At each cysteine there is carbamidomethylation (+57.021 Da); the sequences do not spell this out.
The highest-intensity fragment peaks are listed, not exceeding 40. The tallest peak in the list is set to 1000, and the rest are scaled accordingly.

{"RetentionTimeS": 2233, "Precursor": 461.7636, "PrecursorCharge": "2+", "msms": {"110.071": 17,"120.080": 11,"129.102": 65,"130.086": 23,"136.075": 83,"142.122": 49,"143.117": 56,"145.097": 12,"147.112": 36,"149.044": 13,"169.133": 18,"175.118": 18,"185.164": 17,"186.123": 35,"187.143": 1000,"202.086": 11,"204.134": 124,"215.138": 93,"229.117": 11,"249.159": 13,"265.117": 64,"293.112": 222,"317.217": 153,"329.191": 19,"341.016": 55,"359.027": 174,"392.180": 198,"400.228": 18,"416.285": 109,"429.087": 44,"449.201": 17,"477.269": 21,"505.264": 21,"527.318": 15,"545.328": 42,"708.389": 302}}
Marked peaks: 129.102 = y1-H2O, 130.086 = y1-NH3, 136.075 = Y immonium, 147.112 = y1, 186.123 = y2-H2O, 187.143 = a2, 204.134 = y2, 215.138 = b2, 229.117 = int. EV, 265.117 = int. YE-CO, 293.112 = int. YE, 317.217 = y3, 392.180 = int. YEV, 416.285 = y4, 505.264 = int. IYEV, 527.318 = y5-H2O, 545.328 = y5, 708.389 = y6
Candidates, best first:
1. TIYEVIGK	0.99
Modifications: none
Elemental formula: C43H71N9O13
Precursor mass error: -4.9 ppm
Share of listed intensity explained: 82%
Bond coverage: 6 of 7
Protein: Natural killer cell receptor 2B4 (CD244, Q9BZW8)
Protein positions: 340-347

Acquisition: Origin (species): Homo sapiens. Fragmentation used: HCD.